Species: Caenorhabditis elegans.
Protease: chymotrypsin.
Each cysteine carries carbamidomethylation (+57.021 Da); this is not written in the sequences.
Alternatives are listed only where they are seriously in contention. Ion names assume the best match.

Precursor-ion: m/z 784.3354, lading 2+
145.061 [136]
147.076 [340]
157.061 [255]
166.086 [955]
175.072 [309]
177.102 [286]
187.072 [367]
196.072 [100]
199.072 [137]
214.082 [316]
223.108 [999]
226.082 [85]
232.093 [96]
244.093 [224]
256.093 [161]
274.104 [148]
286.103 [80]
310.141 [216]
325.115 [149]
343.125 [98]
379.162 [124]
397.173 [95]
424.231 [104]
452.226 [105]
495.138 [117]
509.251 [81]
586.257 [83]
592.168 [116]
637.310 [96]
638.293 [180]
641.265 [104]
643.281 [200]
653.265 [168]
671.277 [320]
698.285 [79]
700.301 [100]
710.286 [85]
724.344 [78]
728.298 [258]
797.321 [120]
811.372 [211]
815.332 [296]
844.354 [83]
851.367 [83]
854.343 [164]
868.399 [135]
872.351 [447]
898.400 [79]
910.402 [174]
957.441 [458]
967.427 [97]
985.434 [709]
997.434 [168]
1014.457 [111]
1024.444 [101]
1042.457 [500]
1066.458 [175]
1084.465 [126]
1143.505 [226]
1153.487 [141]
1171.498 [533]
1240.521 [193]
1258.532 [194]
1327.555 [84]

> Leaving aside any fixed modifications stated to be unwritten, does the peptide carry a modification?
The answer is no.

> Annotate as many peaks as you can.
223.11 y2 | 166.09 y1 | 985.43 b11 | 1171.50 b13 | 1042.46 b12 | 957.44 a11 | 872.35 b10 | 187.07 GE internal | 147.08 a2 | 671.28 b7 | 214.08 SSG-H2O internal | 175.07 b2 | 815.33 b9 | 728.30 b8 | 157.06 b2-H2O | 1143.51 a13 | 244.09 b3-H2O | 310.14 y3 | 643.28 a7 | 1258.53 b14 | 1240.52 b14-H2O | 653.27 b7-H2O | 854.34 b10-H2O | 256.09 GES-H2O internal | 274.10 GES internal | 1153.49 b13-H2O | 145.06 SG internal | 379.16 y4-H2O | 797.32 b9-H2O | 1014.46 a12 | 1024.44 b12-H2O | 700.30 a8 | 967.43 b11-H2O | 232.09 SSG internal | 397.17 y4 | 710.29 b8-H2O | 1327.56 b15-H2O | 586.26 b13^2 | 844.35 a10

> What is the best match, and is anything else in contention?
SSSSGQHGSGLGESSGF, 99%

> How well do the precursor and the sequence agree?
+1.0 ppm, based on a calculated m/z of 784.3346.

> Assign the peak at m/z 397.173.
Peak at m/z 397.173, assigned y4: the last 4 residues (SSGF), charge 1+.

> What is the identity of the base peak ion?
The ion observed at m/z 223.108 is y2. It represents the last 2 residues (GF), charge 1+.

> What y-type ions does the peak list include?
y1, y2, y3 and y4.